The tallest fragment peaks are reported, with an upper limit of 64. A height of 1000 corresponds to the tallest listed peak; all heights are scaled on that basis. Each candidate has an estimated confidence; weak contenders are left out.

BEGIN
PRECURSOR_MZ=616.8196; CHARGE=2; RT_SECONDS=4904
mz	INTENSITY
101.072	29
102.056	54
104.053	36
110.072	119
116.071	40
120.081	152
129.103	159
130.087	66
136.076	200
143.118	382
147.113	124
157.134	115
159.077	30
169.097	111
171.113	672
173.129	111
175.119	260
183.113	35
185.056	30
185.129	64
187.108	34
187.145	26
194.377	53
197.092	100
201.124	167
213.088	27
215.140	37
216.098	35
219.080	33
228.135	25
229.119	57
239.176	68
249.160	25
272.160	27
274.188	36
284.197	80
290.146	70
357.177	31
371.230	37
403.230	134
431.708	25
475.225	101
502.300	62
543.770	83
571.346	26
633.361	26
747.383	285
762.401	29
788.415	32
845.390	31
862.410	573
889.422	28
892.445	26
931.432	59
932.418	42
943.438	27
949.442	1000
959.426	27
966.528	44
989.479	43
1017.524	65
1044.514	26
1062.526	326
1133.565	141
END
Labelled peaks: [(175.119, "y(1)+ +R"), (290.146, "y(2)+ +D"), (403.230, "y(3)+ +I"), (502.300, "y(4)+ +V"), (747.383, "y(6)+ +MN"), (862.410, "y(7)+ +N[Deamidated]"), (431.708, "y(7)++"), (949.442, "y(8)+ +S"), (475.225, "y(8)++"), (1062.526, "y(9)+ +L"), (1133.565, "y(10)+ +A"), (171.113, "b(2)+ +VA"), (284.197, "b(3)+ +L"), (371.230, "b(4)+ +S"), (845.390, "y(7)-NH3+"), (931.432, "y(8)-H2O+"), (932.418, "y(8)-NH3+"), (1044.514, "y(9)-H2O+"), (143.118, "a(2)+"), (157.134, "int(AL-CO)"), (173.129, "int(LS-CO)"), (183.113, "int(LS-H2O)"), (185.129, "int(AL)"), (201.124, "int(LS)"), (229.119, "int(ID)"), (272.160, "int(ALS)"), (104.053, "imm(M)")]
Match: VALSN[Deamidated]MNVIDR
Reliability: secure, 98%
PTMs: deamidation on N5; Theoretical neutral mass: 1231.6231 Da; Precursor error: +1.3 ppm; Share of listed intensity explained: 70%; Cleavages seen: 9 of 10; Order not shown by the fragments: M6-N7

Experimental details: In terms of species, the sample is from Homo sapiens. Sample conditions: material: saliva; clinical group: healthy; fraction: 4. The protease used was trypsin. The method of fragmentation was HCD.